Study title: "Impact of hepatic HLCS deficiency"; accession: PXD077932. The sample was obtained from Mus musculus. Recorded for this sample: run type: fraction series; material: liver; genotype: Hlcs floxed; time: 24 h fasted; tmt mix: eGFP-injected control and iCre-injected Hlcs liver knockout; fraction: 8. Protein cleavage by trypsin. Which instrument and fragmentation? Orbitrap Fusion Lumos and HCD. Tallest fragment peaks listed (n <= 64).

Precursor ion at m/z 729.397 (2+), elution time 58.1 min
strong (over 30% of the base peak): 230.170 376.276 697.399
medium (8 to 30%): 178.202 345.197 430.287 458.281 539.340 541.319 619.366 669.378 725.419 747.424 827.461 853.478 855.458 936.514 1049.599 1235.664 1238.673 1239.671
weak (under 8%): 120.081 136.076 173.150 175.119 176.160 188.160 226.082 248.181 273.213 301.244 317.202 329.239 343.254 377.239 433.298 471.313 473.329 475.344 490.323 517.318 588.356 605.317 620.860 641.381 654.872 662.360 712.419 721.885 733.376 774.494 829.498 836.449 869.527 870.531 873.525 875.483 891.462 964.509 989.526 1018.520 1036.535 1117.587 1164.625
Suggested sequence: [+229.1629]-DLM[+15.9949]QWYK[+229.1629]
Match probability: 99%
PTMs: a TMT 6/10/11-plex tag on the N-terminus, oxidation on M3 and a TMT 6/10/11-plex tag on K7 | Elemental formula: C62[13C]8H106N12[15N]2O17S | Theoretical neutral mass: 1456.7790 Da | Source protein: Serine/threonine-protein phosphatase 5 (Ppp5c, Q60676) | Residues: 193-199 | Species: Mus musculus | Precursor neutral mass: 1456.779 Da | Residues the ladder does not order: none
Annotated peaks:
immonium Y: 136.076
whole tag: 230.170
a(1): 317.202
b(1): 345.197
y(1): 376.276
a(2): 430.287
b(2): 458.281
y(2): 539.340
b(3)-CH4SO: 541.319
b(3): 605.317
b(4)-CH4SO: 669.378
precursor-CH4SO(2+): 697.399
y(3): 725.419
b(4): 733.376
y(4)-NH3: 836.449
y(4): 853.478
b(5)-CH4SO: 855.458
y(5)-CH4SO: 936.514
b(6)-CH4SO: 1018.520
y(6)-CH4SO: 1049.599